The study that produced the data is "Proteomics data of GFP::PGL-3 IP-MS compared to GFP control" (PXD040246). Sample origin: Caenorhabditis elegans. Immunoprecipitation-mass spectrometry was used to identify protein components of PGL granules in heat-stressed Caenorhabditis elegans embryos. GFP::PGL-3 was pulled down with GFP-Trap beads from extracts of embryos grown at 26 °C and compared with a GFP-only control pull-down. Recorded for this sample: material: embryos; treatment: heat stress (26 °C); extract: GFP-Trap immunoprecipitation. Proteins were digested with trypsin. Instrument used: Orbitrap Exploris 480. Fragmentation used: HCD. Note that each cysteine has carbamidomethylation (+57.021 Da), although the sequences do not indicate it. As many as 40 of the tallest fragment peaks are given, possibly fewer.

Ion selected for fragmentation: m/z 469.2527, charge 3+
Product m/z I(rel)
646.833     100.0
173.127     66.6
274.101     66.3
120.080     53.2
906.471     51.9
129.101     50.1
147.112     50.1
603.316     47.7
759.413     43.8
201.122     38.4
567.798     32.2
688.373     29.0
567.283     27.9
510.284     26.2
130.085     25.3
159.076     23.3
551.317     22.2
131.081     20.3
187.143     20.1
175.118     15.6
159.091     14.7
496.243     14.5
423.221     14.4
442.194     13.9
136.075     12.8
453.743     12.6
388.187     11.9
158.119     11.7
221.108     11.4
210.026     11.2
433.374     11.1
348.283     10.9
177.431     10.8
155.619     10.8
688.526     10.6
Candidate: LSADIFAHKFEK
ID confidence: confident
Formula: C66H100N16O18
Theoretical neutral mass: 1404.7402 Da
Precursor error: -2.8 ppm
Explained intensity: 78%
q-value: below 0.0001
Source protein: Polycomb protein sop-2 (sop-2, Q965H3)
Organism: Caenorhabditis elegans
Measured neutral mass: 1404.736 Da
Peak assignments: Imm-F (120.080), y_1-H2O (129.101), y_1-NH3 (130.085), int(SA-CO) (131.081), y_1 (147.112), int(SA) (159.076), a_2 (173.127), b_2 (201.122), int(SAD) (274.101), y_3 (423.221), y_7++ (453.743), y_8++ (510.284), y_4 (551.317), y_9++ (567.798), y_10++ (603.316), y_11++ (646.833), y_5 (688.373), y_6 (759.413), y_7 (906.471)